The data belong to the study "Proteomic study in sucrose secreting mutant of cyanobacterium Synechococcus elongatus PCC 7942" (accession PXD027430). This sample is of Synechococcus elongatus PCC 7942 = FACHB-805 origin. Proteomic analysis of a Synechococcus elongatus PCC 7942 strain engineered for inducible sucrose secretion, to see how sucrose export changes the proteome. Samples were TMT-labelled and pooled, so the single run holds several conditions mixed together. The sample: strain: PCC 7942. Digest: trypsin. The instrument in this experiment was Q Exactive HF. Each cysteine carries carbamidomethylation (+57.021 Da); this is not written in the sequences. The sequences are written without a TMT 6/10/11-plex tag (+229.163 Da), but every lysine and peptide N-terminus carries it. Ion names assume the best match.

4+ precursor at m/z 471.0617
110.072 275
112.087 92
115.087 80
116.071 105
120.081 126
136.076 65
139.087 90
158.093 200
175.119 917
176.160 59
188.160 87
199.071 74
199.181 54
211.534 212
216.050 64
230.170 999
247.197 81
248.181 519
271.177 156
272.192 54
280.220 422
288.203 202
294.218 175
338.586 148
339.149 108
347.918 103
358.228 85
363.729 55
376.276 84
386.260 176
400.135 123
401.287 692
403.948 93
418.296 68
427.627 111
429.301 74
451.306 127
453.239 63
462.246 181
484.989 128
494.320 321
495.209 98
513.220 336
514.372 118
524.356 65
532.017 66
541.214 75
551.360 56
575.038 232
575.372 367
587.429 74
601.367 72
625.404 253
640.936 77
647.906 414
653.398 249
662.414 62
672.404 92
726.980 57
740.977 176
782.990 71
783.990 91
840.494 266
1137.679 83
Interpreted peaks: 230.170 (tag ion) | 175.119 (y1) | 401.287 (y3) | 647.906 (y10²⁺) | 494.320 (b8³⁺) | 840.494 (y8) | 288.203 (y2) | 158.093 (y1-NH3) | 740.977 (b8²⁺) | 294.218 (b1²⁺) | 271.177 (y2-NH3) | 451.306 (b7³⁺) | 427.627 (b6³⁺) | 347.918 (b3³⁺) | 403.948 (b5³⁺) | 112.087 (imm R-NH3) | 672.404 (y6) | 640.936 (b6²⁺) | 587.429 (b1) | 601.367 (y5) | 532.017 (b9³⁺)
Sequence: KPKPAAAELLR
Assignment confidence: 99%
Mods: only the fixed ones
Elemental formula: C78[13C]12H156N19[15N]3O20
Calculated mass: 1880.2180 Da
Neutral mass: 1880.218 Da